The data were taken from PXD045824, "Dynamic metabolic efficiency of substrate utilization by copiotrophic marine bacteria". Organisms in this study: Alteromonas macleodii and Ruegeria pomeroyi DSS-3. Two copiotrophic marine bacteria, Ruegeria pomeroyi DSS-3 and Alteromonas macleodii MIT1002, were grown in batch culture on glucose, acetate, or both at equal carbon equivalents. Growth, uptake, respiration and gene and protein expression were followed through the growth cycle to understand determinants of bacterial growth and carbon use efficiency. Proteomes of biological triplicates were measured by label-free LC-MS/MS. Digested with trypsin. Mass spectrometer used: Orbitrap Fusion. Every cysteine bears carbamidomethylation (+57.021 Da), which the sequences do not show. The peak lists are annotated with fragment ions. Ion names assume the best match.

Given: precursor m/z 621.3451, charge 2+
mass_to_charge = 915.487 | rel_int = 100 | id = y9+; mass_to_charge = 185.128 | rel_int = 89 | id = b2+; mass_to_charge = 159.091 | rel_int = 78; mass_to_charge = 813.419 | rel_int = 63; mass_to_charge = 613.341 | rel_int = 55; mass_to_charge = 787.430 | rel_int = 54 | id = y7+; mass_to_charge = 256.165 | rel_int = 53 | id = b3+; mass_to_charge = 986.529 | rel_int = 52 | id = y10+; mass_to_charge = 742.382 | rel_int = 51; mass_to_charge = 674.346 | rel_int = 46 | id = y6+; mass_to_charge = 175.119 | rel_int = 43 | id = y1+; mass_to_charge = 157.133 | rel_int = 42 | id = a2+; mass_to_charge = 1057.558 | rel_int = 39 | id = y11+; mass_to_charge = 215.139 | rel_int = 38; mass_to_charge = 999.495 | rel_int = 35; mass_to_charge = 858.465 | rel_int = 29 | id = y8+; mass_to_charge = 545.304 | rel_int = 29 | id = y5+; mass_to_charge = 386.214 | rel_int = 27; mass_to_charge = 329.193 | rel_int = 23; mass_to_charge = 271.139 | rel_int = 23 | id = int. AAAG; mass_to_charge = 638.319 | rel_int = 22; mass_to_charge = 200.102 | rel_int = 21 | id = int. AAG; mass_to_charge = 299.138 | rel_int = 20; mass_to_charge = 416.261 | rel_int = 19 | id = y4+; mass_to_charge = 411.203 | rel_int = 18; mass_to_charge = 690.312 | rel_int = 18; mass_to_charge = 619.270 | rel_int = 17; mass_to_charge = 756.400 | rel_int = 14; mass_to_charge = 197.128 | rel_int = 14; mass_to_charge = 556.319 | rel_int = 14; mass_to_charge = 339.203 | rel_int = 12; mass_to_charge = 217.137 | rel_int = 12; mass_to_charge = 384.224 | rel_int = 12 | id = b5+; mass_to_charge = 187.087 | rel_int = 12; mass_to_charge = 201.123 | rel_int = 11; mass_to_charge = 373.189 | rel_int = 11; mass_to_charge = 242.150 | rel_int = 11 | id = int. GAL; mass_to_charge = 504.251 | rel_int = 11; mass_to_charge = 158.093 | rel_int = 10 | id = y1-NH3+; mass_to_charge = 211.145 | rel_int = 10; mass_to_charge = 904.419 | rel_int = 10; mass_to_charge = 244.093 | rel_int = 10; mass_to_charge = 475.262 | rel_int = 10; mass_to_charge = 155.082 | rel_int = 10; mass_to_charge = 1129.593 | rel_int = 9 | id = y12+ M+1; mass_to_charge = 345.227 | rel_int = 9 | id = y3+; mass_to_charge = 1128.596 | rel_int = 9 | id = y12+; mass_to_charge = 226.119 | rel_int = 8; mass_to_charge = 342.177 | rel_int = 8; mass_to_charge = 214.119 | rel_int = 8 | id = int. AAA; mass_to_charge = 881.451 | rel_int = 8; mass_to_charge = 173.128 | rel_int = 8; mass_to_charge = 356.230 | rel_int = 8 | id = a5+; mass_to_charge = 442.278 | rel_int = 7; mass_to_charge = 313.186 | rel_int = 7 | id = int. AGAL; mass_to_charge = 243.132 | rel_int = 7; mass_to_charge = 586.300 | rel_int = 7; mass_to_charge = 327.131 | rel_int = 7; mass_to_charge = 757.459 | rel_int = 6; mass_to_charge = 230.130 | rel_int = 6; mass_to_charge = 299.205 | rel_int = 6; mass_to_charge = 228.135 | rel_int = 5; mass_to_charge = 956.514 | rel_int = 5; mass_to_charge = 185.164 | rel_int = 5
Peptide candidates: {"LAAAGALEEAGLR": "very strong, 99%"}
Chemical formula: C53H92N16O18 | Theoretical neutral mass: 1240.6776 Da | Mass error: -1.5 ppm | Matched intensity: 50% | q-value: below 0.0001 | Protein match: DUF3179 domain-containing protein (SPO2232, Q5LR97) | Protein positions: 257-269 | Order not fixed by the main ion series: G11-L12
Probable second peptide in the scan: ELWAEGGIGPGR [z=2] - b2+ 243.132, y3+ 329.193, y4+ 386.214, y6+ 556.319, y7+ 613.341, y8+ 742.382, y9+ 813.419, y10+ 999.495